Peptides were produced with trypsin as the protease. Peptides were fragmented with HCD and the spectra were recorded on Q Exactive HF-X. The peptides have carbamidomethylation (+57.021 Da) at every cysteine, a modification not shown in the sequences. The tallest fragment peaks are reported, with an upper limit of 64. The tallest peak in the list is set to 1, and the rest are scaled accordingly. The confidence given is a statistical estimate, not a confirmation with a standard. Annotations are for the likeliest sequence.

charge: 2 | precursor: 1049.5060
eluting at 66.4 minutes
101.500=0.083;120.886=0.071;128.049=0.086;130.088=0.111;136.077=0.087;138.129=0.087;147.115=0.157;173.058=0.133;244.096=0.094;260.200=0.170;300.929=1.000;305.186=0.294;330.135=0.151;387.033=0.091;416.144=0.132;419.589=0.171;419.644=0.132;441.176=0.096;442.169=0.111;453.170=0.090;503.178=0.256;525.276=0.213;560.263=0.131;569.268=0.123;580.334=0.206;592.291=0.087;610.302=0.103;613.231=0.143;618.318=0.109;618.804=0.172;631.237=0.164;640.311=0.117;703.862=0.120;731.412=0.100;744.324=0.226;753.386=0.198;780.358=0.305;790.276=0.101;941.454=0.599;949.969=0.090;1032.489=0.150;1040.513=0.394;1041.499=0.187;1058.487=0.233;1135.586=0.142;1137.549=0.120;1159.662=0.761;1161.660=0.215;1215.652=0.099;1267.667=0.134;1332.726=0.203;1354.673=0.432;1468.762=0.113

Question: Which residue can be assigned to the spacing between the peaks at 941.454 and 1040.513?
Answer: Gap of 99.059 observed, consistent with residue mass 99.068 for valine (V).

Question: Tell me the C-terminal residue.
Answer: That is lysine (K).

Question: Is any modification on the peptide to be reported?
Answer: Yes, the peptide bears carbamylation on the N-terminus.

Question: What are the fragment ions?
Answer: y1 at 147.115 | y3 at 305.186 | y5 at 525.276 | y6 at 640.311 | y7 at 753.386 | y9 at 941.454 | y10 at 1040.513 | y12 at 1267.667 | y13 at 1354.673 | b1 at 173.058 | b3 at 416.144 | b4 at 503.178 | b5 at 631.237 | b6 at 744.324 | b9 at 1058.487 | y1-NH3 at 130.088 | y11-H2O at 1135.586 | b5-H2O at 613.231 | immonium Y at 136.077

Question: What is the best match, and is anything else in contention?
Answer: (carb)-EENSQISNLVGMLDGYSAK
Estimated confidence: 90%